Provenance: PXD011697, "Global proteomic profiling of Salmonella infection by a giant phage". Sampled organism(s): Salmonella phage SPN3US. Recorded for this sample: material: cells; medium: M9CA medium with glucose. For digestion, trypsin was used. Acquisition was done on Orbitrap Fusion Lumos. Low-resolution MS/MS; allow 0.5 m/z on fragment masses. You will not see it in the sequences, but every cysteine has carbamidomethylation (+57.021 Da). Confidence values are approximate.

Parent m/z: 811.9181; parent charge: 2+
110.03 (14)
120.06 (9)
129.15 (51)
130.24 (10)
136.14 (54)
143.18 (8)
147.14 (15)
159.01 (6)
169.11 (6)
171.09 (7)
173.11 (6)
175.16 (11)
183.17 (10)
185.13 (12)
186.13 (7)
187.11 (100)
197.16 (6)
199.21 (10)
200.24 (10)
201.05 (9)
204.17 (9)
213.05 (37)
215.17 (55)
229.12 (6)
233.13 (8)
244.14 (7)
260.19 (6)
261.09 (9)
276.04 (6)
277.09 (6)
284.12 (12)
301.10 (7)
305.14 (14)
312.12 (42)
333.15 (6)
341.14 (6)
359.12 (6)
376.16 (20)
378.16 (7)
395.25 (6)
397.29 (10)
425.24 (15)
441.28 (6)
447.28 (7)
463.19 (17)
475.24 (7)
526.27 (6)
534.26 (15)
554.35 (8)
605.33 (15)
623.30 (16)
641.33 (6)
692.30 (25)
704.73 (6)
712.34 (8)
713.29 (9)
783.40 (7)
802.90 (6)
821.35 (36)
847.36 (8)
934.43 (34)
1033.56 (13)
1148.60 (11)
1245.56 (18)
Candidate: TIYPDVIESAASATGK (0.99)
Modified residues: none | Theoretical neutral mass: 1621.8199 Da | Precursor error: +1.1 ppm | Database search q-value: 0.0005 | Cleavage: one end was not made by the enzyme
Fragment matches:
110.03 (14) ?
120.06 (9) ?
129.15 (51) y1-18
130.24 (10) ?
136.14 (54) Imm-Y
143.18 (8) ?
147.14 (15) y1
159.01 (6) ?
169.11 (6) ?
171.09 (7) ?
173.11 (6) ?
175.16 (11) ?
183.17 (10) ?
185.13 (12) ?
186.13 (7) ?
187.11 (100) a2
197.16 (6) b2-18
199.21 (10) ?
200.24 (10) ?
201.05 (9) ?
204.17 (9) y2
213.05 (37) ?
215.17 (55) b2
229.12 (6) ?
233.13 (8) ?
244.14 (7) ?
260.19 (6) ?
261.09 (9) ?
276.04 (6) ?
277.09 (6) ?
284.12 (12) ?
301.10 (7) ?
305.14 (14) y3
312.12 (42) ?
333.15 (6) ?
341.14 (6) ?
359.12 (6) y4-17
376.16 (20) y4
378.16 (7) b3
395.25 (6) ?
397.29 (10) ?
425.24 (15) ?
441.28 (6) ?
447.28 (7) a4
463.19 (17) y5
475.24 (7) b4
526.27 (6) ?
534.26 (15) y6
554.35 (8) ?
605.33 (15) y7
623.30 (16) y13^2
641.33 (6) ?
692.30 (25) y8
704.73 (6) y14^2
712.34 (8) ?
713.29 (9) ?
783.40 (7) ?
802.90 (6) prec-18^2
821.35 (36) y9
847.36 (8) ?
934.43 (34) y10
1033.56 (13) y11
1148.60 (11) y12
1245.56 (18) y13